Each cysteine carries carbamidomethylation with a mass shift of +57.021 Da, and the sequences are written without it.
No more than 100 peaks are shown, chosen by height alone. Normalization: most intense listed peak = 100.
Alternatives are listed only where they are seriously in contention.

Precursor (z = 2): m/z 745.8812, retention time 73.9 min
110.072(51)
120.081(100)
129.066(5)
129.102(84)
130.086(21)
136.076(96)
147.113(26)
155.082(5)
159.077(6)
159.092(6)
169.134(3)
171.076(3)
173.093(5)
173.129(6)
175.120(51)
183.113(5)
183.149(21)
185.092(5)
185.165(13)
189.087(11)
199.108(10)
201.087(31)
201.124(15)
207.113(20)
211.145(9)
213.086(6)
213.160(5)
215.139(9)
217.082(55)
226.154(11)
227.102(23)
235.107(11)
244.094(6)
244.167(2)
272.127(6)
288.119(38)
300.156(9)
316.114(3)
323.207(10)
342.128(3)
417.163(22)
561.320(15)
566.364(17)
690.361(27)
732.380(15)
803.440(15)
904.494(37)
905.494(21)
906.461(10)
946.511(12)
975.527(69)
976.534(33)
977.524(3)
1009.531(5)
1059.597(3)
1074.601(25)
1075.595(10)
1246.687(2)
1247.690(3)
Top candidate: TDAEVATIEAAMLR
Assignment confidence: very strong, 99%
Modifications: none | Formula: C62H107N17O23S | Calculated mass: 1489.7446 Da | Share of listed intensity explained: 39% | Neutral mass: 1489.748 Da
Fragment assignments:
175.120 → y1
189.087 → a2
217.082 → b2
272.127 → int EAA
288.119 → b3
300.156 → int AEV
316.114 → int DAE
417.163 → b4
561.320 → y5
690.361 → y6
803.440 → y7
904.494 → y8
905.494 → y8 13C
975.527 → y9
976.534 → y9 13C
1074.601 → y10
1075.595 → y10 13C

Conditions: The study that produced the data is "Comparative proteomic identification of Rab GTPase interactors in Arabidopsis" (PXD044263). This sample is of Arabidopsis thaliana origin. Conditions of this sample: strain: Col-0; material: roots; treatment: naphthyl acetic acid; dose: 5 µM; time: 3 days after treatment (17 days growth); medium: 0.3x Murashige and Skoog, 1% sucrose, liquid; extract: anti-GFP co-immunoprecipitation of crosslinked microsomes. The sample was digested using trypsin. MS instrument: Q Exactive.